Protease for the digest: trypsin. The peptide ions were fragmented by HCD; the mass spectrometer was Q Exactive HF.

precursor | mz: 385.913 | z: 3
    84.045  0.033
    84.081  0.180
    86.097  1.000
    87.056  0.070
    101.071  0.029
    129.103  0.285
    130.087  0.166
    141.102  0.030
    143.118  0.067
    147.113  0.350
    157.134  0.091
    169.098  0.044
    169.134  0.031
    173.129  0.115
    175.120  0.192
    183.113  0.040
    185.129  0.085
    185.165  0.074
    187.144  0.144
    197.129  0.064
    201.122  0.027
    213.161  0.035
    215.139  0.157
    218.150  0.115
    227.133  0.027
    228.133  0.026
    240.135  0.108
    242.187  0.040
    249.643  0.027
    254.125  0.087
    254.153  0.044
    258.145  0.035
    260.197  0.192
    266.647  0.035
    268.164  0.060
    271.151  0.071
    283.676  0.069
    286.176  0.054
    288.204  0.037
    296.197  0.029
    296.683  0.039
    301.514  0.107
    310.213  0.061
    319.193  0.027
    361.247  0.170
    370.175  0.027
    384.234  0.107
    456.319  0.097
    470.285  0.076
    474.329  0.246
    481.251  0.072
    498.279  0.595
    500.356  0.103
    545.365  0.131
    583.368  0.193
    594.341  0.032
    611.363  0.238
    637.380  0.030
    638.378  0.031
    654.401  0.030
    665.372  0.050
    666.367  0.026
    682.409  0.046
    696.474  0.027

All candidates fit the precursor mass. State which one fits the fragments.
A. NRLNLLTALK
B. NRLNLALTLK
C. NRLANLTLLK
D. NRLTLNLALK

B

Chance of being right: 0.99
Explained peaks:
imm(K-NH3): 84.081
imm(L/I): 86.097
a(1): 87.056
y(1)-H2O: 129.103
y(1)-NH3: 130.087
y(1): 147.113
internal LA-CO: 157.134
internal LA: 185.129
internal LT-CO: 187.144
internal LT-H2O: 197.129
internal LT: 215.139
internal LN: 228.133
y(2)-H2O: 242.187
b(4)^2: 249.643
b(2)-NH3: 254.125
y(2): 260.197
internal ALT-H2O: 268.164
b(2): 271.151
internal ALT: 286.176
y(3): 361.247
b(3): 384.234
y(4)-H2O: 456.319
a(4): 470.285
y(4): 474.329
b(4)-NH3: 481.251
b(4): 498.279
y(5): 545.365
a(5): 583.368
b(5)-NH3: 594.341
b(5): 611.363
b(6)-NH3: 665.372